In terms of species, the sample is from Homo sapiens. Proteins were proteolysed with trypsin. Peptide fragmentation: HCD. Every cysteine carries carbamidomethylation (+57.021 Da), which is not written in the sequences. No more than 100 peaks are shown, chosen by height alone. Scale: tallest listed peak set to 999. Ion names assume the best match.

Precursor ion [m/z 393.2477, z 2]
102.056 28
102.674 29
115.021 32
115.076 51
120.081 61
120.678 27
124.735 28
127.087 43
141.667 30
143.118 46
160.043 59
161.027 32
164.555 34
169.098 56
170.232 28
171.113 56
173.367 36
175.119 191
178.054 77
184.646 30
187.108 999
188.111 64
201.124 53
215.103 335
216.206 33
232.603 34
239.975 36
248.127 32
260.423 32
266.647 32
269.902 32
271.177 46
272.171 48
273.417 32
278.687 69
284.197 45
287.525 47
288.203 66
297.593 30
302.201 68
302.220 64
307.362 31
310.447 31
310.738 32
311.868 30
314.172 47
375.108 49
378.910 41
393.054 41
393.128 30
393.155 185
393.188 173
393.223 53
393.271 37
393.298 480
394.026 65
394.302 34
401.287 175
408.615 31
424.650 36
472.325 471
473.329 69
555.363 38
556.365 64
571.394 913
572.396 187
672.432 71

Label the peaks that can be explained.
175.12 y1; 288.20 y2; 401.29 y3; 472.33 y4; 571.39 y5; 215.10 b2; 314.17 b3; 271.18 y2-NH3; 187.11 a2; 143.12 internal VA-CO; 171.11 internal VA; 284.20 internal VAL; 188.11 a2 isotope; 473.33 y4 isotope; 572.40 y5 isotope

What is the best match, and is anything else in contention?
DVVALIR [98%]

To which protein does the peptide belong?
Hexokinase-2 (HK2, P52789), residues 184 to 190 (not unique: other genes encoding it, 1).